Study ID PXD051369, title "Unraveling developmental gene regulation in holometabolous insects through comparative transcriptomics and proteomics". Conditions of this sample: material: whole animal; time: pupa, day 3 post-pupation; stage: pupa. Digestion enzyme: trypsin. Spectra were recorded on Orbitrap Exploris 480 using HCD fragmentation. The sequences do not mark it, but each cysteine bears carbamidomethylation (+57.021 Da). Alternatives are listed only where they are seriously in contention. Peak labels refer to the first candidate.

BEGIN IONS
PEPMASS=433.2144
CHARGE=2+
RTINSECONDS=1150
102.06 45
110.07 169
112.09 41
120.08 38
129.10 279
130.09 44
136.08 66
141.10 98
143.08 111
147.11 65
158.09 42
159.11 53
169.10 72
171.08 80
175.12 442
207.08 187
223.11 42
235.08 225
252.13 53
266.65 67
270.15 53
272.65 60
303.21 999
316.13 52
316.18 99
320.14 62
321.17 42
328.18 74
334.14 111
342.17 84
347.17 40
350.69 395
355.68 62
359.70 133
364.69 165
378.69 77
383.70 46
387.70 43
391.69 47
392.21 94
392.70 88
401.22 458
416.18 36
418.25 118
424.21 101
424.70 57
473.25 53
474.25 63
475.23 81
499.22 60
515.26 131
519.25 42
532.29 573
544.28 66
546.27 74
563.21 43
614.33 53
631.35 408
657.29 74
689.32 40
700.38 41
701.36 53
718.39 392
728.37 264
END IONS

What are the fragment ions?
147.11 (y(1) +K), 418.25 (y(3) +RD), 532.29 (y(4) +N), 266.65 (y(4) 2+), 631.35 (y(5) +V), 316.18 (y(5) 2+), 718.39 (y(6) +S), 359.70 (y(6) 2+), 235.08 (b(2) +M(ox)S), 334.14 (b(3) +V), 129.10 (y(1)-H2O), 130.09 (y(1)-NH3), 401.22 (y(3)-NH3), 515.26 (y(4)-NH3), 614.33 (y(5)-NH3), 700.38 (y(6)-H2O), 701.36 (y(6)-NH3), 350.69 (y(6)-H2O 2+), 171.08 (b(2)-CH4SO), 270.15 (b(3)-CH4SO), 316.13 (b(3)-H2O), 207.08 (a(2)), 424.21 (precursor-H2O 2+), 424.70 (precursor-NH3 2+), 112.09 (imm(R-NH3))

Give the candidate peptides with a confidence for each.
{"M(ox)SVNRDK": "95%", "M(ox)SVNDRK": "5%"}
These differ by one swap of neighbours.